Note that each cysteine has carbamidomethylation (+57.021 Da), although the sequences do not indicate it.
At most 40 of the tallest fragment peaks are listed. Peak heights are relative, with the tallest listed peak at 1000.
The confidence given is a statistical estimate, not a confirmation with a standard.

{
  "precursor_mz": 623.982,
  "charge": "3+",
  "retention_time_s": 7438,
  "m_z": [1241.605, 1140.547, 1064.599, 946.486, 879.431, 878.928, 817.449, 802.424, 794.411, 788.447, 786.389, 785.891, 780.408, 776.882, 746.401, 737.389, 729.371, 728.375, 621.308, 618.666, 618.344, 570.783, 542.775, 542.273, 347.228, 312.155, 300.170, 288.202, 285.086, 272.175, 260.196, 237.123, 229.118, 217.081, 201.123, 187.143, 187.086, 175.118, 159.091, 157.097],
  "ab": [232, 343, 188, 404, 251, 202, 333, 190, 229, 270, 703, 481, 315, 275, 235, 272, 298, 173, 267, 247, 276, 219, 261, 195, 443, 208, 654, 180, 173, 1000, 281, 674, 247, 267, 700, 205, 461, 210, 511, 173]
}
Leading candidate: LWDTLTGHEAQAAESLK
Assignment confidence: high
Formula: C82H128N22O28; Matched intensity: 68%; Bond coverage: 12 of 16; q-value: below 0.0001; Source protein: Potassium binding protein Kbp (PA5178, Q9HU11); Species: Pseudomonas aeruginosa; Observed mass: 1868.924 Da
Fragment assignments: 159.09 -> imm. W; 201.12 -> int. SL; 217.08 -> int. DT; 260.20 -> y2; 272.18 -> a2; 300.17 -> b2; 347.23 -> y3; 542.27 -> y10^2; 542.78 -> y10^2 13C; 570.78 -> y11^2; 618.34 -> y6; 621.31 -> y12^2; 728.38 -> y14^2; 729.37 -> y7-17; 746.40 -> y7; 776.88 -> y15-18^2; 785.89 -> y15^2; 786.39 -> y15^2 13C; 817.45 -> y8; 878.93 -> y16^2; 879.43 -> y16^2 13C; 946.49 -> y9; 1140.55 -> y11; 1241.61 -> y12

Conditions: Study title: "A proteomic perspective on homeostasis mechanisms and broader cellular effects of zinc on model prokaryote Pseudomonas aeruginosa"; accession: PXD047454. Sample species: Pseudomonas aeruginosa PAO1. Experimental condition: material: cells; medium: M9 minimal medium; time: 16 h (mid-log phase). The digest was prepared with trypsin. The data come from Q Exactive.